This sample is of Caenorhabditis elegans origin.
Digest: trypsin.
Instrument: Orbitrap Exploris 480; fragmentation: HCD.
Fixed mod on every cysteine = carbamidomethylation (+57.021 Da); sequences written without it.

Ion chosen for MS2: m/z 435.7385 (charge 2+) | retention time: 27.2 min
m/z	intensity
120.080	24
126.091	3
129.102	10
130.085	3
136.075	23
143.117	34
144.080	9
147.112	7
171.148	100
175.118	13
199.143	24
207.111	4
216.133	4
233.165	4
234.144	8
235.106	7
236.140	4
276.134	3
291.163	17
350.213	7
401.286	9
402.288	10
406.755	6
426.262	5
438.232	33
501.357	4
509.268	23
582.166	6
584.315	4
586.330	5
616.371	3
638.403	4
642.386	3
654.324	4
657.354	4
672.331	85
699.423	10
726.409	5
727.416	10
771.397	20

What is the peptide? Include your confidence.
VVYAFGSK (99%)

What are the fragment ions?
147.112: y1, 234.144: y2, 291.163: y3, 438.232: y4, 509.268: y5, 672.331: y6, 771.397: y7, 199.143: b2, 129.102: y1-H2O, 130.085: y1-NH3, 216.133: y2-H2O, 654.324: y6-H2O, 171.148: a2, 207.111: internal YA-CO, 235.106: internal YA, 276.134: internal AFG, 120.080: F immonium, 136.075: Y immonium

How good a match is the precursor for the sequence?
The calculated value is m/z 435.7396, and the resulting error is -2.6 ppm.

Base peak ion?
m/z 171.148 is due to a2, that is, the first 2 residues (VV), charge 1+, minus CO.

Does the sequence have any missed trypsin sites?
Missed sites: 0.

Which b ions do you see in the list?
b2.